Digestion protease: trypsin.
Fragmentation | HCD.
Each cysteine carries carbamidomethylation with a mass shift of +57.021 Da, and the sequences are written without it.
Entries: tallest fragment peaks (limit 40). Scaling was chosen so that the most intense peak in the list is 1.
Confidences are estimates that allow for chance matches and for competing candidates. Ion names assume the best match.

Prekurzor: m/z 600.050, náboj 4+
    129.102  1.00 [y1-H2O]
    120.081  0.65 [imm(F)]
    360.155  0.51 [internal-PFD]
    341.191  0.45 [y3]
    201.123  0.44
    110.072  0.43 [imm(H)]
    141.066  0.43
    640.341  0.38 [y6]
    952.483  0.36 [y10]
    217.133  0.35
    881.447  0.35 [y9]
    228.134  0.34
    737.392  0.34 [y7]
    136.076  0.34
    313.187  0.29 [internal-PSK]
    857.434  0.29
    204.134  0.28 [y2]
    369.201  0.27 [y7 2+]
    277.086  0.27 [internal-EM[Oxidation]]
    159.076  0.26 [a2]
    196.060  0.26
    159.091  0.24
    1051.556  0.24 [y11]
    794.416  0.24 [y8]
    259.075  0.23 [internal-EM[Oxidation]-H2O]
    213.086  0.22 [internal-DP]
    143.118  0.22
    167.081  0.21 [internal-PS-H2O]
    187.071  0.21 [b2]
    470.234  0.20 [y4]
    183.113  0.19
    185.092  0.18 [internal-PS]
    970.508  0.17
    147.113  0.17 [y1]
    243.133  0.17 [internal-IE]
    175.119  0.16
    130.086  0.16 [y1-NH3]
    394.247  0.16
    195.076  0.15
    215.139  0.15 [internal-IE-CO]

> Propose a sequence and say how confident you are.
#1 ADIEM[Oxidation]PFDPSKVVASGPGLEHGK (prob. 0.99)

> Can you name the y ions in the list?
y1, y2, y3, y4, y6, y7, y8, y9, y10 and y11.